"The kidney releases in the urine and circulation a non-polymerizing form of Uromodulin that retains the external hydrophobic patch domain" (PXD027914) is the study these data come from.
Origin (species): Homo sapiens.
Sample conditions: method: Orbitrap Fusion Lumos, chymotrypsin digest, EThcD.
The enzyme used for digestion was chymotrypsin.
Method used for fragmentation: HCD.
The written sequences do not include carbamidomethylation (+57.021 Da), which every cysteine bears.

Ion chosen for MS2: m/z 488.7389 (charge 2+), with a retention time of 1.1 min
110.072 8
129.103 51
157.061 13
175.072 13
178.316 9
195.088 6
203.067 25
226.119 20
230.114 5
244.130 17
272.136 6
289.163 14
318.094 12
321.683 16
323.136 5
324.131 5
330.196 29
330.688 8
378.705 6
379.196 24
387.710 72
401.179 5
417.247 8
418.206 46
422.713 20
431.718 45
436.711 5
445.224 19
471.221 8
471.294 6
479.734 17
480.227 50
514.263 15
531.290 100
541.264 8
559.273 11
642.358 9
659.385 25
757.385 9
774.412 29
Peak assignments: 289.163 -> y_2 +RN | 418.206 -> y_3 +E | 531.290 -> y_4 +L | 659.385 -> y_5 +K | 330.196 -> y_5 2+ | 774.412 -> y_6 +D | 387.710 -> y_6 2+ | 445.224 -> y_7 2+ +D | 203.067 -> b_2 +SD | 318.094 -> b_3 +D | 559.273 -> b_5 +KL | 422.713 -> b_7 2+ +ER | 272.136 -> y_2-NH3 | 401.179 -> y_3-NH3 | 514.263 -> y_4-NH3 | 642.358 -> y_5-NH3 | 321.683 -> y_5-NH3 2+ | 757.385 -> y_6-NH3 | 378.705 -> y_6-H2O 2+ | 379.196 -> y_6-NH3 2+ | 436.711 -> y_7-NH3 2+ | 541.264 -> b_5-H2O | 175.072 -> a_2 | 479.734 -> precursor-H2O 2+ | 480.227 -> precursor-NH3 2+ | 244.130 -> int DK
Rank 1: SDDKLERN (secure)
Modified residues: none
Elemental formula: C38H65N13O17
Calculated monoisotopic mass: 975.4621 Da
Mass error: +1.1 ppm
Explained intensity: 75%
Backbone bonds with an ion: 7 of 7
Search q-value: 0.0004
Protein match: Atrial natriuretic peptide receptor 3 (NPR3, P17342)
Position in protein: 205-212
Organism: Homo sapiens
Neutral mass: 975.463 Da
Cleavage: one end was not made by the enzyme
Stretches of unproven order: none